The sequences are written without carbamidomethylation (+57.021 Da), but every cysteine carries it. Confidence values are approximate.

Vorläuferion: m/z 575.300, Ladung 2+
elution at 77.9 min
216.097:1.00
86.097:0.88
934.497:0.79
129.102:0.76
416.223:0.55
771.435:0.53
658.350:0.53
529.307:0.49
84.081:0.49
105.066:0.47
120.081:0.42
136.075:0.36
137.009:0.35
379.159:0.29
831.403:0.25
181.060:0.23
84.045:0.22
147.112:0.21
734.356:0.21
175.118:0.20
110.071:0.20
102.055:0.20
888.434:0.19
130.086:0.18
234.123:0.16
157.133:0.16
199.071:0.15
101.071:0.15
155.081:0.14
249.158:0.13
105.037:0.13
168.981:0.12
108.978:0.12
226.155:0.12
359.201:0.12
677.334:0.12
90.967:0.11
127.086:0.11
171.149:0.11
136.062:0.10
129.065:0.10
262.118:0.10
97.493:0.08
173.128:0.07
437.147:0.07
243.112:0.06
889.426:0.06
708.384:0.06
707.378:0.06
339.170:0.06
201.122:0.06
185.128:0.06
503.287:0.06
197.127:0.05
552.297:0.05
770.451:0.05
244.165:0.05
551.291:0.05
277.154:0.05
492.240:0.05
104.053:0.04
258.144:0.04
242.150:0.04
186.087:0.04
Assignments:
y1+: 175.118
y3+: 359.201
y4+: 416.223
y5+: 529.307
y6+: 658.350
y7+: 771.435
y8+: 934.497
b2+: 216.097
b3+: 379.159
b4+: 492.240
b8+: 888.434
b2-NH3+: 199.071
int. GP-CO: 127.086
int. GP: 155.081
int. YL-CO: 249.158
int. YL: 277.154
imm(Q-NH3): 84.045
imm(L/I): 86.097
imm(Q): 101.071
imm(Y): 136.075
Match: SQYLQ(+0.98)LGPSR
Match confidence: 99%
Other candidates: -
Elemental formula: C50H80N14O17; Backbone bonds with an ion: 8 of 9; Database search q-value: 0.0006; Neutral mass: 1148.585 Da

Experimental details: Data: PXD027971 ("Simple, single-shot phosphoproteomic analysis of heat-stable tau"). Organisms in this study: Macaca mulatta and Rattus norvegicus. Experimental condition: material: dorsolateral prefrontal cortex; time: 15.5 years of age; age group: young; extract: heat-stable fraction, total lysate (unenriched). Proteolysis: trypsin. Spectrometer: Q Exactive.